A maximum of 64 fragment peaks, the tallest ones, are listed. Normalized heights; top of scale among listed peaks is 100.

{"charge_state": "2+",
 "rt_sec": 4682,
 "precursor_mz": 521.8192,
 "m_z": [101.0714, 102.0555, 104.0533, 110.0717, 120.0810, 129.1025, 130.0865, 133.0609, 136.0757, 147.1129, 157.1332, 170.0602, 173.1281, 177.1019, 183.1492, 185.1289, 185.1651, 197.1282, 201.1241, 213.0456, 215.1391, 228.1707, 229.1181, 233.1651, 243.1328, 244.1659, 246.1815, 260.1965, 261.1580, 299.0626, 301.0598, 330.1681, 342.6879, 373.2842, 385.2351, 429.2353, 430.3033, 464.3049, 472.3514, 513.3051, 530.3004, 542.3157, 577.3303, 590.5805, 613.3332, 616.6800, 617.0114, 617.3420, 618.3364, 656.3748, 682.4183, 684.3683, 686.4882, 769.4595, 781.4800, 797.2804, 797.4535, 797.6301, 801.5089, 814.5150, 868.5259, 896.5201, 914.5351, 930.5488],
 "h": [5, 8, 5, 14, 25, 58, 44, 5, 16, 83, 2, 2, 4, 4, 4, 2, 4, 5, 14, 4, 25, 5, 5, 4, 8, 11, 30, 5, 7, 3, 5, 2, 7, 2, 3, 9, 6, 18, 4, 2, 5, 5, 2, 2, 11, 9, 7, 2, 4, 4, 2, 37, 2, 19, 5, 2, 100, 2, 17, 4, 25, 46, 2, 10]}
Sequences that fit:
1. DLLRDAIVK (prob. 0.99)
Calculated mass: 1041.6182 Da; Precursor error: +5.4 ppm; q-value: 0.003; Organism: Mus musculus; Specificity: one end was not made by the enzyme; Order taken from the database: L3-D5
Annotated peaks: 129.10 -> y(1)-H2O | 130.09 -> y(1)-NH3 | 147.11 -> y(1) | 157.13 -> int. AI-CO | 185.13 -> int. AI | 201.12 -> a(2) | 228.17 -> y(2)-H2O | 229.12 -> b(2) | 246.18 -> y(2) | 342.69 -> b(6)^2 | 430.30 -> y(4) | 464.30 -> y(8)^2 | 513.31 -> precursor-NH3^2 | 613.33 -> b(5) | 656.37 -> a(6) | 684.37 -> b(6) | 769.46 -> a(7) | 797.45 -> b(7) | 814.52 -> y(7) | 868.53 -> a(8) | 896.52 -> b(8)

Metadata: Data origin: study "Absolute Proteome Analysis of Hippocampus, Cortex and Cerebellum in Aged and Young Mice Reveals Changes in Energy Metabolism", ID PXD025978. Sampled organism(s): Mus musculus. Proteins were proteolysed with trypsin. The spectra come from Q Exactive HF, and fragmentation was by HCD.